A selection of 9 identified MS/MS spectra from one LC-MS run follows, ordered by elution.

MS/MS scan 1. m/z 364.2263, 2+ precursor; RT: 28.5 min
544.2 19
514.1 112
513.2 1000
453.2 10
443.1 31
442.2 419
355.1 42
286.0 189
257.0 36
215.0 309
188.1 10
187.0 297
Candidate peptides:
* TLAPGLR: good
Precursor mass error: -1.1 ppm; Bond coverage: 2 of 6; Precursor neutral mass: 726.438 Da; Residues whose order the peaks leave open: T1-L2, P4-R7
Peak identities: 187.0 = a2, 215.0 = b2, 257.0 = y5(2+), 286.0 = b3, 442.2 = y4, 443.1 = y4+i, 513.2 = y5, 514.1 = y5+i

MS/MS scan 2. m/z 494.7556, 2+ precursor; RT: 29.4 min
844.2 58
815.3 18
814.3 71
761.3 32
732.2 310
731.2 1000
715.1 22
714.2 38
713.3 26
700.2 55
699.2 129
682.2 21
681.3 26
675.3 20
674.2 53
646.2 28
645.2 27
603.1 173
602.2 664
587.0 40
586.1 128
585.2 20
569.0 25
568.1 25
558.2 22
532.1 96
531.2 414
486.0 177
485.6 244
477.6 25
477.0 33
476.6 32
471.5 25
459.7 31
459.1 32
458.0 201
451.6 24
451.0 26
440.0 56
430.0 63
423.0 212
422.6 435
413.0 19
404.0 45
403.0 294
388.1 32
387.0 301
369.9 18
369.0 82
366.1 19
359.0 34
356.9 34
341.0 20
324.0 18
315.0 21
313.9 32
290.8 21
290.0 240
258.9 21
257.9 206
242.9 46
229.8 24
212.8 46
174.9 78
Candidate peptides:
* SGIEAQLDR: firm
Precursor mass error: -1.9 ppm; Bond coverage: 7 of 8; Precursor neutral mass: 987.497 Da; Residues whose order the peaks leave open: S1-G2
Peak identities: 257.9 = b3, 290.0 = y2, 359.0 = a4, 369.0 = b4-18, 369.9 = b4-18+i, 387.0 = b4, 388.1 = b4+i, 403.0 = y3, 404.0 = y3+i, 422.6 = y7(2+), 430.0 = a5, 440.0 = b5-18, 458.0 = b5, 459.1 = b5+i, 485.6 = p-18(2+), 531.2 = y4, 532.1 = y4+i, 558.2 = a6, 568.1 = b6-18, 569.0 = b6-17, 585.2 = y5-17, 586.1 = b6, 587.0 = b6+i, 602.2 = y5, 603.1 = y5+i, 681.3 = b7-18, 699.2 = b7, 700.2 = b7+i, 714.2 = y6-17, 715.1 = y6-17+i, 731.2 = y6, 732.2 = y6+i, 814.3 = b8, 815.3 = b8+i, 844.2 = y7

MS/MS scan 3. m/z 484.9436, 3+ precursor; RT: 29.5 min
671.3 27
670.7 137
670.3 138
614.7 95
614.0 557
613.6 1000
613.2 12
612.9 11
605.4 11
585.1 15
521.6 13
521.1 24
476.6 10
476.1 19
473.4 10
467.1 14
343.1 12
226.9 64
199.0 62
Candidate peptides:
* ILGQVQEGVERPK: firm
Precursor mass error: -0.5 ppm; Bond coverage: 3 of 12; Precursor neutral mass: 1451.809 Da; Residues whose order the peaks leave open: G3-Q4, V5-K13
Peak identities: 199.0 = a2, 521.1 = y9(2+), 613.6 = y11(2+), 670.3 = y12(2+)

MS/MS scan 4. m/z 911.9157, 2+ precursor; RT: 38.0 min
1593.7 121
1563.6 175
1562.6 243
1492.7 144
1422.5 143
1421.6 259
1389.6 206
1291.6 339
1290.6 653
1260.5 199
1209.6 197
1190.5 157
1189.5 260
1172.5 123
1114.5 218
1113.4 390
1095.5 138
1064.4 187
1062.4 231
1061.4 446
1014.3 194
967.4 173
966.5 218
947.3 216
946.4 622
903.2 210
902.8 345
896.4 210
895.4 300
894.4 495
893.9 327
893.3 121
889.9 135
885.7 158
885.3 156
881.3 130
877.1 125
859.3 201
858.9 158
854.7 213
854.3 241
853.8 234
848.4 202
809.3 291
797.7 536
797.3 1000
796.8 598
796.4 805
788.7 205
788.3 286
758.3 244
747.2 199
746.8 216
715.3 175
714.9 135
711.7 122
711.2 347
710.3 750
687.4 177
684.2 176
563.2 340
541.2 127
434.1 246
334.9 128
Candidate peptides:
* TQTAMTQDHVFEVC(cam)R: firm
Precursor mass error: +1.7 ppm; Bond coverage: 11 of 14; Precursor neutral mass: 1821.817 Da; Residues whose order the peaks leave open: T1-Q2, V13-R15
Peak identities: 434.1 = y3, 563.2 = y4, 710.3 = y5, 711.2 = y5+i, 746.8 = y12(2+), 797.3 = y13(2+), 809.3 = y6, 859.3 = b8-18, 902.8 = p-18(2+), 946.4 = y7, 947.3 = y7+i, 1014.3 = b9, 1061.4 = y8, 1062.4 = y8+i, 1095.5 = b10-18, 1113.4 = b10, 1114.5 = b10+i, 1189.5 = y9, 1190.5 = y9+i, 1260.5 = b11, 1290.6 = y10, 1291.6 = y10+i, 1389.6 = b12, 1421.6 = y11, 1422.5 = y11+i, 1492.7 = y12, 1593.7 = y13

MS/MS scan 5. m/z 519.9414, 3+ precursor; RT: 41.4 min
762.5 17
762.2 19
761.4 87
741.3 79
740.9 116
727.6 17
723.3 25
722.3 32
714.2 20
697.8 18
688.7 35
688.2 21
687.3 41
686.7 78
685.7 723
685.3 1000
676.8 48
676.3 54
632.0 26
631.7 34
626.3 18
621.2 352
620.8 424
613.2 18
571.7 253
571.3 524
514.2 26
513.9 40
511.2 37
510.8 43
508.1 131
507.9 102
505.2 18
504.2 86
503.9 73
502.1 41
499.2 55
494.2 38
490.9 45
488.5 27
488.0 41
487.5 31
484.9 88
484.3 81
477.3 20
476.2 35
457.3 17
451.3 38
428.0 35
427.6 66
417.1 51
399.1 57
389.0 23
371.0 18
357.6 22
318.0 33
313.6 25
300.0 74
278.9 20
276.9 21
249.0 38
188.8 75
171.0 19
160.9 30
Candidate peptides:
* STEVGDDIDRPLIK: firm
Precursor mass error: -1.4 ppm; Bond coverage: 5 of 13; Precursor neutral mass: 1556.802 Da; Residues whose order the peaks leave open: S1-T2, G5-D7, D9-K14
Peak identities: 160.9 = a2, 188.8 = b2, 300.0 = b3-18, 318.0 = b3, 399.1 = b4-18, 417.1 = b4, 427.6 = y7(2+), 484.9 = y8(2+) or y13-18(3+), 571.3 = y10(2+), 620.8 = y11(2+), 685.3 = y12(2+), 741.3 = y6

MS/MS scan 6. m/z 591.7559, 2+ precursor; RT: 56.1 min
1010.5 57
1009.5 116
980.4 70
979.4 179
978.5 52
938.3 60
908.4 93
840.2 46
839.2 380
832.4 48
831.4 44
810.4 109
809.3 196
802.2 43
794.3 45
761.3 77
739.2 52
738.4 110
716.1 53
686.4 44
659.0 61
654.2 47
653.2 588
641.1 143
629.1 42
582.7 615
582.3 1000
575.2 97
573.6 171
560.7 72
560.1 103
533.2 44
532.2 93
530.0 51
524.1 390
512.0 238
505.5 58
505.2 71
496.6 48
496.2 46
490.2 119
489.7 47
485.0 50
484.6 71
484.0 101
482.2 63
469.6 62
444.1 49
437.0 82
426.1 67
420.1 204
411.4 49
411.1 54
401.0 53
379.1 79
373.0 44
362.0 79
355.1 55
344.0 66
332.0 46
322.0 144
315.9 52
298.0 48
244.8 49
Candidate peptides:
* EDVWESDFR: firm
Precursor mass error: -1.4 ppm; Bond coverage: 6 of 8; Precursor neutral mass: 1181.497 Da; Residues whose order the peaks leave open: E1-D2, F8-R9
Peak identities: 315.9 = a3, 322.0 = y2, 344.0 = b3, 420.1 = y3-17 or y6(2+), 437.0 = y3, 469.6 = y7(2+), 512.0 = b4-18, 524.1 = y4, 530.0 = b4, 582.3 = p-18(2+), 641.1 = b5-18, 653.2 = y5, 654.2 = y5+i, 839.2 = y6, 840.2 = y6+i, 938.3 = y7

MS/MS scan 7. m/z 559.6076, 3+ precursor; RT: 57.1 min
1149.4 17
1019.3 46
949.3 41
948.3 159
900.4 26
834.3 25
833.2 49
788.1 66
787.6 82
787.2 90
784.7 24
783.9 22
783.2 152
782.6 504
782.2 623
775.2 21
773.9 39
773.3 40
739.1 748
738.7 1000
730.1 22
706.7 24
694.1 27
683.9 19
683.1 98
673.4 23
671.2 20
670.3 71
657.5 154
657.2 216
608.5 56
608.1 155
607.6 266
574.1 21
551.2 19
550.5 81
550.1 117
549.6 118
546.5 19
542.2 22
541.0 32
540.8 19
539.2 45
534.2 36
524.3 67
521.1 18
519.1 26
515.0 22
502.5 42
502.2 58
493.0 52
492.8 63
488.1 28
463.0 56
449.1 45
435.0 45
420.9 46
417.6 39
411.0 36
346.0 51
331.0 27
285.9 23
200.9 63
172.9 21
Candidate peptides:
* ISYVGEQGWELHMK: firm
Precursor mass error: -1.1 ppm; Bond coverage: 7 of 13; Precursor neutral mass: 1675.801 Da; Residues whose order the peaks leave open: G5-Q7, W9-E10, L11-K14
Peak identities: 172.9 = a2, 200.9 = b2, 346.0 = b3-18, 417.6 = b8(2+), 463.0 = b4, 607.6 = y10(2+), 657.5 = y11(2+), 738.7 = y12(2+), 782.2 = y13(2+), 900.4 = y7, 1149.4 = b10

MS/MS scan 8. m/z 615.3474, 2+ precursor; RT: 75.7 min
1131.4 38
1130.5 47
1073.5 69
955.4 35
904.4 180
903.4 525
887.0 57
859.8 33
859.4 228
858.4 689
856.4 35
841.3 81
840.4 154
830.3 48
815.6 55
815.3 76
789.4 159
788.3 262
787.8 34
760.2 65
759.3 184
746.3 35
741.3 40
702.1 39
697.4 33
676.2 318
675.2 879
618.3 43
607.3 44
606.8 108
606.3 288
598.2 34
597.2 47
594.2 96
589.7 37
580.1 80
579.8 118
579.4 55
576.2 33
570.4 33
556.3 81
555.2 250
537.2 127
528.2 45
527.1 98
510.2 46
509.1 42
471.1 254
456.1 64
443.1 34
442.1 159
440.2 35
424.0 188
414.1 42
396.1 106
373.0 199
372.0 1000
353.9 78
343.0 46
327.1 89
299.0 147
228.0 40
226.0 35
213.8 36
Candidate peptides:
* VGGLDLGFVPGAK: firm
Precursor mass error: -1.1 ppm; Bond coverage: 9 of 12; Precursor neutral mass: 1228.680 Da; Residues whose order the peaks leave open: G3-L4, G11-K13
Peak identities: 299.0 = a4, 327.1 = b4, 372.0 = y4, 373.0 = y4+i, 414.1 = a5, 424.0 = b5-18, 442.1 = b5, 443.1 = b5+i, 471.1 = y5, 537.2 = b6-18 or y11(2+), 555.2 = b6, 556.3 = b6+i, 594.2 = b7-18, 606.3 = p-18(2+), 618.3 = y6, 675.2 = y7, 676.2 = y7+i, 741.3 = b8-18, 759.3 = b8, 760.2 = b8+i, 788.3 = y8, 789.4 = y8+i, 840.4 = b9-18, 841.3 = b9-18+i, 858.4 = b9, 859.4 = b9+i, 903.4 = y9, 904.4 = y9+i, 955.4 = b10, 1073.5 = y11, 1130.5 = y12, 1131.4 = y12+i

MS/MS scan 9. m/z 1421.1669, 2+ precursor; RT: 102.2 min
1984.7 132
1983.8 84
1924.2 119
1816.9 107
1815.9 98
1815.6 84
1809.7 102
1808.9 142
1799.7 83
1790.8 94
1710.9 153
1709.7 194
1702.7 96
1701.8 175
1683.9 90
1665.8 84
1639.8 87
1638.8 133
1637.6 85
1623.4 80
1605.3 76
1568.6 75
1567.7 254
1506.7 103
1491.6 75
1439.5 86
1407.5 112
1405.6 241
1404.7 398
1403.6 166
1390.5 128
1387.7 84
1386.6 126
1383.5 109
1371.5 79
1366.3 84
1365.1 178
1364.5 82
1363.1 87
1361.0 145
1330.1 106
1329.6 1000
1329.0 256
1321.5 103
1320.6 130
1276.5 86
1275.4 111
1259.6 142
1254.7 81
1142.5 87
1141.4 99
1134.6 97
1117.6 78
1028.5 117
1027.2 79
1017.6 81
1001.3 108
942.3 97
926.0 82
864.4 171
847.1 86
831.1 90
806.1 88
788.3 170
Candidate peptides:
* NAPQFYTPDVAAYDFNPAAANDILDK: good
Precursor mass error: -3.6 ppm; Bond coverage: 6 of 25; Precursor neutral mass: 2840.319 Da; Residues whose order the peaks leave open: N1-A11, D14-F15, P17-A19, A20-K26
Peak identities: 788.3 = y7, 1027.2 = y10, 1141.4 = y11, 1142.5 = y11+i, 1275.4 = b12, 1276.5 = b12+i, 1386.6 = y13-17, 1387.7 = y13-17+i, 1403.6 = y13, 1637.6 = y15, 1790.8 = y17-17

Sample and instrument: The sample under study is from Rhizobium cf. leguminosarum. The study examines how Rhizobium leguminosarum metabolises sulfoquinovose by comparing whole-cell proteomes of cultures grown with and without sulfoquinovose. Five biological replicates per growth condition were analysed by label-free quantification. The sample: material: whole cell lysate; treatment: sulfoquinovose. The protein sample was treated with trypsin for digestion. Precursors were fragmented using CID; instrument: LTQ Orbitrap Elite. Low-resolution MS/MS; allow 0.5 m/z on fragment masses.